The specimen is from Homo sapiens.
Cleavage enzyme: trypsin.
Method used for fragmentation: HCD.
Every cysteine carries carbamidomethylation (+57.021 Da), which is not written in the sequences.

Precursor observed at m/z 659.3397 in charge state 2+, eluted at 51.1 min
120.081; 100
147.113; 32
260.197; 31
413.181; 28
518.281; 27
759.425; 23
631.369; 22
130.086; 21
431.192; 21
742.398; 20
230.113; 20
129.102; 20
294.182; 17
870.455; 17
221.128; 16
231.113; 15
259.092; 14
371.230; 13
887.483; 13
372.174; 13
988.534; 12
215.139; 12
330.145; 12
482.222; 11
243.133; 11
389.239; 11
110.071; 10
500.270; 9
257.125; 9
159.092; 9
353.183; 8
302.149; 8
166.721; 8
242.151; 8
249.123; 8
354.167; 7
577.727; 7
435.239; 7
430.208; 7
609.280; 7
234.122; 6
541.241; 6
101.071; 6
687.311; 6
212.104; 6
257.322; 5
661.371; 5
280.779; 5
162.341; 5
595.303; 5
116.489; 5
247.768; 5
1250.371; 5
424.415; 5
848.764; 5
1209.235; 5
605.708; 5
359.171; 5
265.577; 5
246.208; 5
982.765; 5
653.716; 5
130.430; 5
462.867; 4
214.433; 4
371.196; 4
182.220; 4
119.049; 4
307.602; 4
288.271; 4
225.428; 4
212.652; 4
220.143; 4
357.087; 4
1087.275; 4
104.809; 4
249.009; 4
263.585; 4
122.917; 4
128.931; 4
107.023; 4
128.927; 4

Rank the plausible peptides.
(carb)-QASTQQIEELK
Assignment confidence: near certain, 99%

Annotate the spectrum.
101.071 = imm(Q); 129.102 = y1-H2O+; 130.086 = y1-NH3+; 147.113 = y1+; 260.197 = y2+; 302.149 = a3+; 330.145 = b3+; 354.167 = int IEE-H2O; 371.230 = y3-H2O+; 372.174 = int IEE; 389.239 = y3+; 413.181 = b4-H2O+; 431.192 = b4+; 435.239 = y7-H2O++; 500.270 = y4-H2O+; 518.281 = y4+; 541.241 = b5-H2O+; 631.369 = y5+; 687.311 = b6+; 742.398 = y6-NH3+; 759.425 = y6+; 870.455 = y7-NH3+; 887.483 = y7+; 988.534 = y8+